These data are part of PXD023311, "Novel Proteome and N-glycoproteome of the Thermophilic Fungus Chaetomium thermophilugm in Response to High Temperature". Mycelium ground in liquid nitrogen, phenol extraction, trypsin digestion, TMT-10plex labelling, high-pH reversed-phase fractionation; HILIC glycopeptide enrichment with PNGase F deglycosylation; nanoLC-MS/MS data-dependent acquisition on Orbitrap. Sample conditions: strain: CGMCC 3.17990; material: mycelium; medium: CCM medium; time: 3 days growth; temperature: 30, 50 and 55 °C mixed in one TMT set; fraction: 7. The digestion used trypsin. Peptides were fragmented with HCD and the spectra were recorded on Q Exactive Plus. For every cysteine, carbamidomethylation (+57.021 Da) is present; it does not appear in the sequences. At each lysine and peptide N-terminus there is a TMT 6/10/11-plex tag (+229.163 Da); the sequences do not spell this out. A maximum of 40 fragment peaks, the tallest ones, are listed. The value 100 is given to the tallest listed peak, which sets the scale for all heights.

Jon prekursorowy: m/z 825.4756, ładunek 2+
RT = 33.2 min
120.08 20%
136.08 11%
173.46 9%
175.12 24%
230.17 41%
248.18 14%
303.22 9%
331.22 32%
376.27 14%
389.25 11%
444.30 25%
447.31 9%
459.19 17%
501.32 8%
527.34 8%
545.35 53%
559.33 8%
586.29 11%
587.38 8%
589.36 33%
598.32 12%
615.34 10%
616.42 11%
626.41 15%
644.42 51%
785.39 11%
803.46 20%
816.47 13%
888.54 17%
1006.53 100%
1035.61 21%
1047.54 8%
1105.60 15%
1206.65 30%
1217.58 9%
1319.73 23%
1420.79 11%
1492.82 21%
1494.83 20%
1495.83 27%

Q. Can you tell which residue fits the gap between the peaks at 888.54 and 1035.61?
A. The residue mass of phenylalanine (F) is 147.07, which matches the gap of 147.07.

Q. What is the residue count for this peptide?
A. It contains 12 residues.

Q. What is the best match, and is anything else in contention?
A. {"TITVPFFPETLR": "high"}

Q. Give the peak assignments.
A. 175.12: y1, 389.25: y3, 615.34: y5, 1006.53: y8, 1105.60: y9, 1206.65: y10, 1319.73: y11, 331.22: b1, 444.30: b2, 545.35: b3, 644.42: b4, 888.54: b6, 1035.61: b7, 598.32: y5-NH3, 527.34: b3-H2O, 626.41: b4-H2O, 303.22: a1, 616.42: a4, 816.47: precursor-H2O++, 120.08: immonium F, 230.17: cleaved tag

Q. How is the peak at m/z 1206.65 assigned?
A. Peak at m/z 1206.65, assigned y10: the last 10 residues (TVPFFPETLR), charge 1+.

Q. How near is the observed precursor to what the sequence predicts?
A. The calculated m/z is 825.4768, so the error is -1.5 ppm.

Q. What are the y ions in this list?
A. y1, y3, y5, y8, y9, y10 and y11.

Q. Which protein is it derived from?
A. FHA domain-containing protein (CTHT_0004180, G0RZU1, Chaetomium thermophilum), residues 186 to 197.